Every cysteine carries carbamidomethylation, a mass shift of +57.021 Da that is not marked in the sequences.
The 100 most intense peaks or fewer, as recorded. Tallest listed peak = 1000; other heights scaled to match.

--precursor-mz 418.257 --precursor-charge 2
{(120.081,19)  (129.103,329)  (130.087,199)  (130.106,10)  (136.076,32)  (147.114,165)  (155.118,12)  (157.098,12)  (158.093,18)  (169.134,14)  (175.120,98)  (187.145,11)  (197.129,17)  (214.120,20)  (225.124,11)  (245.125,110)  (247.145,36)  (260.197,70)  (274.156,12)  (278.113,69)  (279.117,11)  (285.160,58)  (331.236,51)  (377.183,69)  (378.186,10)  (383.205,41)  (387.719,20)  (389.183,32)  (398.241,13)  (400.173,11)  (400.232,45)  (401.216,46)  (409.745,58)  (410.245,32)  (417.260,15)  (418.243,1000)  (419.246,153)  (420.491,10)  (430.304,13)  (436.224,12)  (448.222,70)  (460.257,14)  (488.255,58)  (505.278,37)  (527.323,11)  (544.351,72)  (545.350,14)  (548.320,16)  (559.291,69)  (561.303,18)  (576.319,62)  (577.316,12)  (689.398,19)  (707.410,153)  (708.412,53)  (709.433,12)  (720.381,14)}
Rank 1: KYNVAIK
Confidence: secure
PTMs: none; Molecular formula: C39H66N10O10; Intensity explained: 50%; Bond coverage: 6 of 6; Precursor neutral mass: 834.499 Da; Residues whose order the peaks leave open: none
Identified fragments:
147.114  y1+
260.197  y2+
331.236  y3+
430.304  y4+
544.351  y5+
707.410  y6+
505.278  b4+
576.319  b5+
689.398  b6+
129.103  y1-H2O+
130.087  y1-NH3+
527.323  y5-NH3+
274.156  b2-H2O+
389.183  b3-NH3+
488.255  b4-NH3+
559.291  b5-NH3+
548.320  a5+
409.745  precursor-NH3++
214.120  int NV
278.113  int YN
377.183  int YNV
398.241  int NVAI
448.222  int YNVA
136.076  Y immonium
130.106  y1-H2O+ iso1
279.117  int YN iso1
378.186  int YNV iso1
410.245  precursor-NH3++ iso1
545.350  y5+ iso1
708.412  y6+ iso1

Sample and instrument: The sample originates from Arabidopsis thaliana. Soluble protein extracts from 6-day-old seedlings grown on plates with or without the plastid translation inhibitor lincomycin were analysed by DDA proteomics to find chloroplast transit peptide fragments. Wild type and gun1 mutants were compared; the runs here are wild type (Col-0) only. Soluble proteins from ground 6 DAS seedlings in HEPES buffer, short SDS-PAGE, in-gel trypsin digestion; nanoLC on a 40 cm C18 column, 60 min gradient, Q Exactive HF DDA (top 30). Sample conditions: strain: Col-0; genotype: wild type; material: seedlings (cotyledons); treatment: lincomycin; time: 6 days after sowing; extract: soluble protein fraction. Protein digestion was performed with trypsin.